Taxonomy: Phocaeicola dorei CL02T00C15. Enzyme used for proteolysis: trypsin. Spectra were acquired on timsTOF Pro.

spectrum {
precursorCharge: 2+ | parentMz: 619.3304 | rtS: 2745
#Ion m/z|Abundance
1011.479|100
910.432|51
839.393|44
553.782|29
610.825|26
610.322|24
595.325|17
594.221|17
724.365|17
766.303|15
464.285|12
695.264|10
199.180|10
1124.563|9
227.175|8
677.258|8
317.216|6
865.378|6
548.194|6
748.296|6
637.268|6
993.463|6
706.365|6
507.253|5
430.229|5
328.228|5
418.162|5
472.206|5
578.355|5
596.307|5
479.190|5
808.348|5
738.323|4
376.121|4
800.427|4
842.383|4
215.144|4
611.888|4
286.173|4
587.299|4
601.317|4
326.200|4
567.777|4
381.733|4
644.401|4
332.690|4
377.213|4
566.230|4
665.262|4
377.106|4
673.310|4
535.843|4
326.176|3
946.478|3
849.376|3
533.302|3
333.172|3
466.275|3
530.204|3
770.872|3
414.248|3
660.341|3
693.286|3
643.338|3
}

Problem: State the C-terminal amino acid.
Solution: Residue: lysine (K).

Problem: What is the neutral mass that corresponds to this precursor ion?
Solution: Computed: 1236.646 Da. Method: (m/z − 1.00728) × 2.

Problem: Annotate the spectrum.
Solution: y3 (317.216); y4 (464.285); y5 (595.325); y6 (724.365); y7 (839.393); y8 (910.432); y9 (1011.479); y10 (1124.563); b2 (227.175); y6-H2O (706.365); y9-H2O (993.463); y10-H2O++ (553.782); a2 (199.180); precursor-H2O++ (610.322); precursor-H2O++ M+1 (610.825)

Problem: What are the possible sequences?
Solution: ILTADEMFAVK, very strong

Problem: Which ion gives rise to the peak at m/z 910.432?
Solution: The ion y8 accounts for m/z 910.432: the last 8 residues (ADEMFAVK), charge 1+.

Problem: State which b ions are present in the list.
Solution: b2.